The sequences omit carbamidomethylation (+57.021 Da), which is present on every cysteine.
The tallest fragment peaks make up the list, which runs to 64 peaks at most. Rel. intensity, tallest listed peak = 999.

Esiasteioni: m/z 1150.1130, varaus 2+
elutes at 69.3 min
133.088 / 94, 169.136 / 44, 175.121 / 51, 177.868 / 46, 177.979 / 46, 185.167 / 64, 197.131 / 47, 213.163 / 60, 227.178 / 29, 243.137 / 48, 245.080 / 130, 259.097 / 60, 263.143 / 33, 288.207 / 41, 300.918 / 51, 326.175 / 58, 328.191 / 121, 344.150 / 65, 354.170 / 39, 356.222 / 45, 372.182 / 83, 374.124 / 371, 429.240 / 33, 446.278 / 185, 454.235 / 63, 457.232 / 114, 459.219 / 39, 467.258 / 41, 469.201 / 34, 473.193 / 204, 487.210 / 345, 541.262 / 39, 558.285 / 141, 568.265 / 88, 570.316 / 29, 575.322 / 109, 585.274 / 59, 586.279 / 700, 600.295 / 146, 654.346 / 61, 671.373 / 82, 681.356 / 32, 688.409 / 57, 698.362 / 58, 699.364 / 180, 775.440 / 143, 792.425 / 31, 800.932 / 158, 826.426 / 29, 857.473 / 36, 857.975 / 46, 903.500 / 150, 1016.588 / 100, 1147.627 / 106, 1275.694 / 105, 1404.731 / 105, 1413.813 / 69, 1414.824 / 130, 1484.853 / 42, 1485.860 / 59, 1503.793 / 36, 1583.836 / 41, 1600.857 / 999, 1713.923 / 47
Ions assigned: y14 at 1600.857 | b5 at 586.279 | int(DEE) at 374.124 | int(DEEI) at 487.210 | int(VDEE) at 473.193 | y4 at 446.278 | b6 at 699.364 | y14++ at 800.932 | y8 at 903.500 | y7 at 775.440 | a5 at 558.285 | int(DE) at 245.080 | b3 at 328.191 | b4 at 457.232 | y5 at 575.322 | y10 at 1147.627 | y11 at 1275.694 | y12 at 1404.731 | y9 at 1016.588 | b5-H2O at 568.265 | int(EEI) at 372.182 | a6 at 671.373 | int(VDE) at 344.150 | a2 at 185.167 | int(PVEQ) at 454.235 | int(EE) at 259.097 | b2 at 213.163 | int(PVEQM) at 585.274 | int(PVE) at 326.175 | int(PVEQMI) at 698.362 | y6 at 688.409 | y1 at 175.121 | int(EI) at 243.137 | int(PV) at 197.131 | y15++ M+1 at 857.975 | int(PV-CO) at 169.136 | y14-NH3 at 1583.836 | y2 at 288.207 | int(EEI-H2O) at 354.170 | y13 at 1503.793 | y15++ at 857.473 | a4 at 429.240 | b6-H2O at 681.356 | y14-NH3++ at 792.425
Rank 1: IVDEEIPVEQMIQSLEGTIR [firm, 99%]
Calculated monoisotopic mass: 2298.1777 Da | Error: +14.7 ppm | Intensity explained: 84% | Cleavages seen: 17 of 19 | Residues whose order the peaks leave open: I1-V2, G17-T18

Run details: The sample: material: bacterial cells; medium: meat simulation medium; time: exponential growth phase. Cleaved with trypsin. Instrument = Q Exactive HF-X; fragmentation = HCD.